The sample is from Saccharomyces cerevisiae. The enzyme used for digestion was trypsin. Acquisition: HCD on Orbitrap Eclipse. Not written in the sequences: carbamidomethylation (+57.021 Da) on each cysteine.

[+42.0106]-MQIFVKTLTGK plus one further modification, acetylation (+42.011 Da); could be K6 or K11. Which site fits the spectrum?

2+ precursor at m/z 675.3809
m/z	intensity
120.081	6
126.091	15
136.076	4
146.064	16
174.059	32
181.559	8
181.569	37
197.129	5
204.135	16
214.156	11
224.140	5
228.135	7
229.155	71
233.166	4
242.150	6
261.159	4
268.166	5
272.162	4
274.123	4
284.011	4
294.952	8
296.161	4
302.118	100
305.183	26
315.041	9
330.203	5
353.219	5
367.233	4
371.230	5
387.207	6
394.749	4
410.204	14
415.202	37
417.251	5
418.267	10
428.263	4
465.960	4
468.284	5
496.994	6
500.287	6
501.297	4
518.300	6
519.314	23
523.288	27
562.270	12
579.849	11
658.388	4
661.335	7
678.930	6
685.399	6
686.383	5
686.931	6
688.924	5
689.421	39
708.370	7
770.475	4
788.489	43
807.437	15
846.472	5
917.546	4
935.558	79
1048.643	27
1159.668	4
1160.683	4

The location is K6: [+42.0106]-MQIFVK[+42.0106]TLTGK. What is seen for y(3)+ at 305.183, y(5)+ at 519.314 and b(8)++ at 523.288 fits K6 and does not fit K11.

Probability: 99%
Annotated peaks: immonium F = 120.081, immonium K(ac)-NH3 = 126.091, a(1)+ = 146.064, b(1)+ = 174.059, y(2)+ = 204.135, int QI-CO = 214.156, int IF-CO = 233.166, int QI = 242.150, int IF = 261.159, int K[+42.0106]T = 272.162, a(2)+ = 274.123, b(2)+ = 302.118, y(3)+ = 305.183, int VK[+42.0106]T-H2O = 353.219, int VK[+42.0106]T = 371.230, a(3)+ = 387.207, y(7)++ = 394.749, b(3)+ = 415.202, int FVK[+42.0106] = 417.251, y(4)+ = 418.267, y(8)++ = 468.284, int FVK[+42.0106]T = 518.300, y(5)+ = 519.314, b(8)++ = 523.288, b(4)+ = 562.270, y(10)-H2O++ = 579.849, b(5)+ = 661.335, y(6)+ = 689.421, y(7)-H2O+ = 770.475, y(7)+ = 788.489, y(8)-H2O+ = 917.546, y(8)+ = 935.558, y(9)+ = 1048.643, y(10)-NH3+ = 1159.668